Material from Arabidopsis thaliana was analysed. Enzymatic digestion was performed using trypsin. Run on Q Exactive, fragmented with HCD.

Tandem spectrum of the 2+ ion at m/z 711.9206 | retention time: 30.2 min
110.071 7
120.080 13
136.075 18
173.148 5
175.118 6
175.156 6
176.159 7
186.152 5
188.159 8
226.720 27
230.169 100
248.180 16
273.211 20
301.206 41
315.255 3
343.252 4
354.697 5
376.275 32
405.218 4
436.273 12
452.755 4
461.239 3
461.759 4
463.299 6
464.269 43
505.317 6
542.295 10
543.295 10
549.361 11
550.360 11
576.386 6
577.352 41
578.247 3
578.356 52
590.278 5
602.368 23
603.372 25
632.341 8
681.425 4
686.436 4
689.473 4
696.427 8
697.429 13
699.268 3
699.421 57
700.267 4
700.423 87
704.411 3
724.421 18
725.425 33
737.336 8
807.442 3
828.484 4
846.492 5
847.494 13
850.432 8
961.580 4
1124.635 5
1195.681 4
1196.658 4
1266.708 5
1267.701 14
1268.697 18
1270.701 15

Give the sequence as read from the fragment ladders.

Precursor (2+) at m/z 711.9206: neutral mass 1421.827 Da.

y ions read from the C-terminal end; the starting point is water plus a proton (19.018):
y1 376.275: +357.257 = K(+229.16)
y2 505.317: +129.042 = E
y3 602.368: +97.051 = P
y4 699.421: +97.053 = P
y5 846.492: +147.071 = F
From the last y ion up to MH+: 576.34 = a stretch of undetermined residues

Reading the b ions from the N-terminus, with a proton (1.007) as the start:
b1 301.206: +300.199 = A with the terminal +229.16
b2 464.269: +163.063 = Y
b3 577.352: +113.083 = L/I
b4 724.421: +147.069 = F

The peptide comes out as (+229.16)-AYLFPPEK(+229.16), calculated mass 1421.832 Da. The ladders do not distinguish L from I.

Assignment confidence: almost certain, 99%
Labelled peaks: 376.275 -> y1; 505.317 -> y2; 602.368 -> y3; 699.421 -> y4; 846.492 -> y5; 301.206 -> b1; 464.269 -> b2; 577.352 -> b3; 724.421 -> b4; 828.484 -> y5-H2O; 273.211 -> a1; 436.273 -> a2; 549.361 -> a3; 696.427 -> a4; 120.080 -> imm F; 136.075 -> imm Y; 230.169 -> whole tag